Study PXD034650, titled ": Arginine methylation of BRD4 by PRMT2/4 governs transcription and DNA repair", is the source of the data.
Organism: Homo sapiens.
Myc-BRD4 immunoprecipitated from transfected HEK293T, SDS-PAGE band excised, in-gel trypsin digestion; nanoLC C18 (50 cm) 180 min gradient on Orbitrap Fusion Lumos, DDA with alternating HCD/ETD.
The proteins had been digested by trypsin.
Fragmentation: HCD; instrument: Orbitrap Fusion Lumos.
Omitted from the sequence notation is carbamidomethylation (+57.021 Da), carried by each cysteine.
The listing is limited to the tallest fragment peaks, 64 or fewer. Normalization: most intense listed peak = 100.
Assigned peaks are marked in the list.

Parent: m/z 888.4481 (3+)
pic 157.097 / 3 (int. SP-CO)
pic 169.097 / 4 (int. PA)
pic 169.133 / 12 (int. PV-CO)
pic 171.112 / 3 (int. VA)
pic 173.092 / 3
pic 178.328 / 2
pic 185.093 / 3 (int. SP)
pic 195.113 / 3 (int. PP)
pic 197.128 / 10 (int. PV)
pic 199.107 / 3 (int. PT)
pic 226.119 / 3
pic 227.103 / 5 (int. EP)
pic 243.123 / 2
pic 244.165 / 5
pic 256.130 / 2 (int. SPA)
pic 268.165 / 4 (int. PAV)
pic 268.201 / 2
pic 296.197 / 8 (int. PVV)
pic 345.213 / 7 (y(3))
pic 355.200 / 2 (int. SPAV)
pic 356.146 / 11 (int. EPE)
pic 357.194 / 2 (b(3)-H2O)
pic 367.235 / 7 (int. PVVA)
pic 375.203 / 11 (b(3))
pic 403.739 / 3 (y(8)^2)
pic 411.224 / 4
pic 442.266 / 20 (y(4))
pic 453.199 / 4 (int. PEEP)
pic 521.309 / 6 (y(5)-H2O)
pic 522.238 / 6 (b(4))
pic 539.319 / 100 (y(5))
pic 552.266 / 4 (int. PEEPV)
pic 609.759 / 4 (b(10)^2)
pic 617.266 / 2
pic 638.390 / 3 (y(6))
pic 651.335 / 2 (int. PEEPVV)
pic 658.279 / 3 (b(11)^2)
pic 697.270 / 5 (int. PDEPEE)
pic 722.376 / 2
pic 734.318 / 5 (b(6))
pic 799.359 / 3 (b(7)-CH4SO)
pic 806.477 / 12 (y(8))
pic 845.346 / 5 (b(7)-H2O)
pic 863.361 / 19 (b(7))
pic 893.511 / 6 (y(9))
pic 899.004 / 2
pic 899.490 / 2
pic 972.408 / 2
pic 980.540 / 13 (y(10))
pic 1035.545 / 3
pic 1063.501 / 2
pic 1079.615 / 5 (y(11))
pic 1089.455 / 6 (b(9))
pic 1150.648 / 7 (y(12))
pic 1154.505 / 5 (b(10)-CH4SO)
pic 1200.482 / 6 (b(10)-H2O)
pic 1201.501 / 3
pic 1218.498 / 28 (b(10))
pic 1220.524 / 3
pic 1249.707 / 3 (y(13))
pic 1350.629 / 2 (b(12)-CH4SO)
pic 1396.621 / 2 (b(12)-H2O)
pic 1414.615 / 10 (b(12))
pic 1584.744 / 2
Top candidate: (+27.99)-FAKM(+15.99)PDEPEEPVVAVSSPAVPPPTK
Reliability: likely, 80%